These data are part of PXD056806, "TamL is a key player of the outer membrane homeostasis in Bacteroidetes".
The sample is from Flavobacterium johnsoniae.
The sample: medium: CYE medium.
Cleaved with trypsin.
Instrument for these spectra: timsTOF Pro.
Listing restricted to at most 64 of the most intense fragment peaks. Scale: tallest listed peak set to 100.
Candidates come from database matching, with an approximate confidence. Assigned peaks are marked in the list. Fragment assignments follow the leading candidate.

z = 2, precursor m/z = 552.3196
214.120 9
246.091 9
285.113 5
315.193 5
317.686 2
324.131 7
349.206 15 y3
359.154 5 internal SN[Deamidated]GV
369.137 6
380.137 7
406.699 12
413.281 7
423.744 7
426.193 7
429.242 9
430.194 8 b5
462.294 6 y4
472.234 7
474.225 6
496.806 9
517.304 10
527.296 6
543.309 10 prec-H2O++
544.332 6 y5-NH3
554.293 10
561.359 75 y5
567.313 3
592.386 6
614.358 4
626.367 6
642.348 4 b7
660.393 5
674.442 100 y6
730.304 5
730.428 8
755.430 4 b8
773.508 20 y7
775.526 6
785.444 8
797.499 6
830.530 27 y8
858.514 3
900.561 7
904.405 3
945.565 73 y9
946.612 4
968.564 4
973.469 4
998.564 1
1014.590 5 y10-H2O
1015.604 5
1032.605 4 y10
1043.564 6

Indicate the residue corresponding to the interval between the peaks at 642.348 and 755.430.
Between the peaks lies a gap of 113.082, matching leucine or isoleucine (L/I), for which the residue mass is 113.084.

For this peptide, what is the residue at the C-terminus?
K, lysine.

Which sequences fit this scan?
ASN[Deamidated]GVIVITTK
How sure: 99%

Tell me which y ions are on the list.
y3, y4, y5, y6, y7, y8, y9 and y10.

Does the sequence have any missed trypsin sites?
No.

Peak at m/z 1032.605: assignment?
m/z 1032.605 is assigned as y10, that is, the last 10 residues (SNGVIVITTK), charge 1+.